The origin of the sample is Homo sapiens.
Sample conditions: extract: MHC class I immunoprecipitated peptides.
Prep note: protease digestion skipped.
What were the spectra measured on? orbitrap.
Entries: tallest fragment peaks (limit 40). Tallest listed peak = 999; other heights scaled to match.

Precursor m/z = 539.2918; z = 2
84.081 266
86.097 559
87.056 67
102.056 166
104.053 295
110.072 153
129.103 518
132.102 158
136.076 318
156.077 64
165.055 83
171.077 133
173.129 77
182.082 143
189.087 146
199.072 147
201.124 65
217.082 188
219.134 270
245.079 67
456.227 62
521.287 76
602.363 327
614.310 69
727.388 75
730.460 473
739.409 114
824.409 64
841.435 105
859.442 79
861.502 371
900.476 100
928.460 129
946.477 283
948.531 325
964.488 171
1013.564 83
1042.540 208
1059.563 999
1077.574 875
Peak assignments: 132.102 [y1 +L], 219.134 [y2 +S], 602.363 [y5 +RLN], 730.460 [y6 +K], 861.502 [y7 +M], 948.531 [y8 +S], 217.082 [b2 +ES], 859.442 [b7], 946.477 [b8 +S], 201.124 [y2-18], 199.072 [b2-18], 614.310 [b5-18], 727.388 [b6-18], 841.435 [b7-18], 928.460 [b8-18], 102.056 [a1], 189.087 [a2], 1077.574 [prec], 84.081 [immonium K-17], 86.097 [immonium L/I], 87.056 [immonium N], 104.053 [immonium M]
Leading candidate: ESMKRLNSL
Match probability: 99%
PTMs: none
Theoretical neutral mass: 1076.5648 Da
Error: +3.9 ppm
Matched intensity: 61%
Order not shown by the fragments: R5-N7